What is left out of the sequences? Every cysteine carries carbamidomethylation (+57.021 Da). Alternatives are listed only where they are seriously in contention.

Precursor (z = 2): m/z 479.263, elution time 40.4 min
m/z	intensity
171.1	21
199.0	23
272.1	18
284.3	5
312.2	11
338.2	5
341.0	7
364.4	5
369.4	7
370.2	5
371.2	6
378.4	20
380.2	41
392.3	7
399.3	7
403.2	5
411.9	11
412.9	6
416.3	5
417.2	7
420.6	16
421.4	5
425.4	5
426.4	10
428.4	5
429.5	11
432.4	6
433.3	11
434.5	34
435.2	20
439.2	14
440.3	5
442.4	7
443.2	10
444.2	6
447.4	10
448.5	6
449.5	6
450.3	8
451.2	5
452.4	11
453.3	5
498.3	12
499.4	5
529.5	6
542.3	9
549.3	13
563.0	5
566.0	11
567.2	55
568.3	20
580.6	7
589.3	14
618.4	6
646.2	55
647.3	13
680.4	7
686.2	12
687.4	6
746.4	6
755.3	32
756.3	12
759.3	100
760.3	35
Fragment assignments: 272.1 y2+ +PR | 403.2 y3+ +M | 589.3 y5+ +EG | 646.2 y6+ +G | 759.3 y7+ +L | 380.2 y7++ | 199.0 b2+ +VV | 312.2 b3+ +L | 498.3 b5+ +GE | 686.2 b7+ +GM | 171.1 a2+ | 499.4 b5+ 13C | 647.3 y6+ 13C | 687.4 b7+ 13C | 760.3 y7+ 13C
Top hit: VVLGEGMPR, high
Modified residues: none
Formula: C41H72N12O12S
Bond coverage: 6 of 8
From protein: Heat shock protein DNAJ (TCDM_06863, V5AVT4)
Location: 267-275
Species: Trypanosoma cruzi
Residues the ladder does not order: P8-R9

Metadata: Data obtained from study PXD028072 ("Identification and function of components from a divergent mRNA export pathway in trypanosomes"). Organism(s): Trypanosoma cruzi Dm28c. Conditions of this sample: strain: Dm28c; treatment: pull-down bait TcSub2. The digest was prepared with trypsin. The experiment used LTQ Orbitrap XL ETD as its mass spectrometer. Fragment tolerance: 0.5 m/z.